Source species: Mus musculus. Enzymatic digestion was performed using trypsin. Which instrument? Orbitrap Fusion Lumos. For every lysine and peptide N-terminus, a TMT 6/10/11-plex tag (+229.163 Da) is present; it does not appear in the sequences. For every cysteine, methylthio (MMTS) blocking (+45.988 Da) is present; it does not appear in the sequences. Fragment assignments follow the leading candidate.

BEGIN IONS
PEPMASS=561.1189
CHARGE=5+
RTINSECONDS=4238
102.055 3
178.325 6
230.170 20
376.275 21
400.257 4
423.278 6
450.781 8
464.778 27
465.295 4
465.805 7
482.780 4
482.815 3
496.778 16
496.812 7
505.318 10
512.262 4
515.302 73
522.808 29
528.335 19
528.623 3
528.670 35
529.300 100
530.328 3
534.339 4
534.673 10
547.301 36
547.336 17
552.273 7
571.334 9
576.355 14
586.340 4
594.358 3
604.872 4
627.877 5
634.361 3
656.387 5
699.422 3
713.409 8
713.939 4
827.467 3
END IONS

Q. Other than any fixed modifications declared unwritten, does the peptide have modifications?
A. The answer is yes: oxidation on M14.

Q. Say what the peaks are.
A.
376.275  y1
505.318  y2
576.355  y3
465.295  b4++
522.808  b5++
571.334  b6++
627.877  b7++
656.387  b8++
713.409  b9++
102.055  immonium E
230.170  whole tag

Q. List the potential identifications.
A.
  LNKDDPIGNINLAM[Oxidation]EIAEK, probability 0.99

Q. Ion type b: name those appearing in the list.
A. b4, b5, b6, b7, b8 and b9.